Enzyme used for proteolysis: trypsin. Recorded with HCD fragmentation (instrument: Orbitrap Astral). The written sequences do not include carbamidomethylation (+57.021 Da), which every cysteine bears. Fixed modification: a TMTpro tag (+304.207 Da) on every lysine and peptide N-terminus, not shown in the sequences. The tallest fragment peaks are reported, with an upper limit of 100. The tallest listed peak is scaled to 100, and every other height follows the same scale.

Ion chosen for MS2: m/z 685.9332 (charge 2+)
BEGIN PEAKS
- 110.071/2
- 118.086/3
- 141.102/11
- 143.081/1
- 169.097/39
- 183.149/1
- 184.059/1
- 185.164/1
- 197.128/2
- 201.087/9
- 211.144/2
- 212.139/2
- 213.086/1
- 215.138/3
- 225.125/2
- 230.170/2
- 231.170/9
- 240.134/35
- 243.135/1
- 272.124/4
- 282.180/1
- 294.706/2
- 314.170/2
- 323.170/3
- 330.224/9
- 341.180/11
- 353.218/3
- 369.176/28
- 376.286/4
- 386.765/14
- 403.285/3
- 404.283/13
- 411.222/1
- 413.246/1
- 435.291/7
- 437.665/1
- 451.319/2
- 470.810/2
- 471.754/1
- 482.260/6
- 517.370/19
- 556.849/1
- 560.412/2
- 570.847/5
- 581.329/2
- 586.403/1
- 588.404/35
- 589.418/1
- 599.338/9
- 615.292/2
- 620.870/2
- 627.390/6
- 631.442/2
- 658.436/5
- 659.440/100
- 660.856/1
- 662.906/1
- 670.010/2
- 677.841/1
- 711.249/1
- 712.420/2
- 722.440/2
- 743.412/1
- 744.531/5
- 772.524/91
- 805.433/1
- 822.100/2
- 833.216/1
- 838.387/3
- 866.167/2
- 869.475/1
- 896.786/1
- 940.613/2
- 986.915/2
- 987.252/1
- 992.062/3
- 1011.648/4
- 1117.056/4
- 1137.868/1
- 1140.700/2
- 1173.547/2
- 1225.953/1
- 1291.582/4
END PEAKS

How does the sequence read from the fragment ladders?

With a charge of 2+, the precursor at m/z 685.9332 amounts to 1369.852 Da as a neutral molecule.

For the y series, read from the C-terminus and start from water plus a proton (19.018):
y1 118.086: +99.068 = V
y2 231.170: +113.084 = L/I
y ion 599.338: +368.168 = residues not identified by this step
y ion 712.420: +113.082 = L/I
From the end of the y ladder to the whole peptide (MH+): 658.44 = residues not identified by this step

We read the b series from the N-terminus, starting from a proton (1.007):
b1 404.283: +403.276 = V with the terminal +304.21
b2 517.370: +113.087 = L/I
b3 588.404: +71.034 = A
b4 659.440: +71.036 = A
b5 772.524: +113.084 = L/I
b7 940.613: +168.089 = possibly A + P (order not shown)
b8 1011.648: +71.035 = A
b9 1140.700: +129.052 = E
What is left from the last b ion to MH+ less water: 212.15 = possibly L/I + V (order not shown)

The steps fix VLAAL{168.089}AELV, where a mass stands for residues that they leave open. L stands for leucine or isoleucine, which have the same mass.

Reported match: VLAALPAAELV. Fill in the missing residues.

168.089: PA, 168.090 by calculation
Peptide mass: 1369.851 Da (calculated).

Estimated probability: 0.99
Assignments: 118.086 y1, 141.102 internal PA-CO, 143.081 internal AA, 169.097 internal PA, 183.149 internal LP-CO, 201.087 internal AE, 211.144 internal LP, 215.138 internal EL-CO, 225.125 internal EL-H2O, 231.170 y2, 240.134 internal PAA, 243.135 internal EL, 272.124 internal AAE, 282.180 internal ALP, 314.170 internal AEL, 353.218 internal AALP, 369.176 internal PAAE, 376.286 a1, 404.283 b1, 482.260 internal PAAEL, 517.370 b2, 560.412 a3, 581.329 y6-H2O, 588.404 b3, 599.338 y6, 631.442 a4, 659.440 b4, 712.420 y7, 744.531 a5, 772.524 b5, 940.613 b7, 1011.648 b8, 1140.700 b9